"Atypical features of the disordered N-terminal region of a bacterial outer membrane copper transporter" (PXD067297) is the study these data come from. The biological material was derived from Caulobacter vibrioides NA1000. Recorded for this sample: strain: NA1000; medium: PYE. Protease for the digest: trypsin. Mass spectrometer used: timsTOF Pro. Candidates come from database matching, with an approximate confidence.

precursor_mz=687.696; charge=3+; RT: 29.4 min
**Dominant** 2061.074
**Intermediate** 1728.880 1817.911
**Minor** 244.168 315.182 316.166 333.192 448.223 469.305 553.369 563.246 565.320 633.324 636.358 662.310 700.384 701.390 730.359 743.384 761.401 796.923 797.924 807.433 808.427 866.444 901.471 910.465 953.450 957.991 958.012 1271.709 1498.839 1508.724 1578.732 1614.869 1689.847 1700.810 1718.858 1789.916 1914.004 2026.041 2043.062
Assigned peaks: 244.168 is y2; 553.369 is y5; 1271.709 is y11; 636.358 is y11(2+); 700.384 is y12(2+); 1498.839 is y13; 807.433 is y14(2+); 1728.880 is y15; 1914.004 is y16; 333.192 is b2; 448.223 is b3; 563.246 is b4; 662.310 is b5; 953.450 is b7; 1508.724 is b12; 1718.858 is b14; 1817.911 is b15; 957.991 is b16(2+); 315.182 is b2-H2O; 316.166 is b2-NH3; 1700.810 is b14-H2O; 1789.916 is a15; 2061.074 is prec
Top candidate: FK(+57.02)DDVQYGDNRLPIVPK (probable)
Calculated monoisotopic mass: 2060.0691 Da
Intensity explained: 83%
Bond coverage: 11 of 16
Neutral mass: 2060.066 Da
Stretches of unproven order: G8-L12, P13-I14